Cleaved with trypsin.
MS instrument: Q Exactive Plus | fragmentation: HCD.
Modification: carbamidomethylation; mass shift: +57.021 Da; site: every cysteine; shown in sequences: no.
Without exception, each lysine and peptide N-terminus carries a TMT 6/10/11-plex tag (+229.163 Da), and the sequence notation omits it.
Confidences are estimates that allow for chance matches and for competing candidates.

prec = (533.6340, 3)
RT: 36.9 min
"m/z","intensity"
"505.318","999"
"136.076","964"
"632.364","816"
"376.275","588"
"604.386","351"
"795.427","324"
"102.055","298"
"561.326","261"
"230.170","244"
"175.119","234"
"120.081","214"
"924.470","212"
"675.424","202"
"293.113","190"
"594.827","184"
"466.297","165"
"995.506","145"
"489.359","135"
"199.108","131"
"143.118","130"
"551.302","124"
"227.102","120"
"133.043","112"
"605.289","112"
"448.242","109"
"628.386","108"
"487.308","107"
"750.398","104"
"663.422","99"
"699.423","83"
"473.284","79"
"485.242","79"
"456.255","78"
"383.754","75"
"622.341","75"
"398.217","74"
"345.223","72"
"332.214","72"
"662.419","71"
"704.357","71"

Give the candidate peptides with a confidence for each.
SMLAYEAVEK (confidence 0.99)

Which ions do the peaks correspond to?
102.06 -> imm E | 136.08 -> imm Y | 230.17 -> whole tag | 293.11 -> int YE | 376.28 -> y1 | 448.24 -> b2 | 487.31 -> y2-18 | 505.32 -> y2 | 561.33 -> b3 | 604.39 -> y3 | 632.36 -> b4 | 675.42 -> y4 | 795.43 -> b5 | 924.47 -> b6 | 995.51 -> b7

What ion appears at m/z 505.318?
The signal at m/z 505.318 is annotated y2: the last 2 residues (EK), charge 1+.

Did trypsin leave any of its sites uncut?
None were missed.

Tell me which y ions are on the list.
y1, y2, y3 and y4.

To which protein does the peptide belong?
SDR family oxidoreductase (E8L03_01530, A0ABX6NAR6), residues 327 to 336 (not unique: other genes encoding it, 1).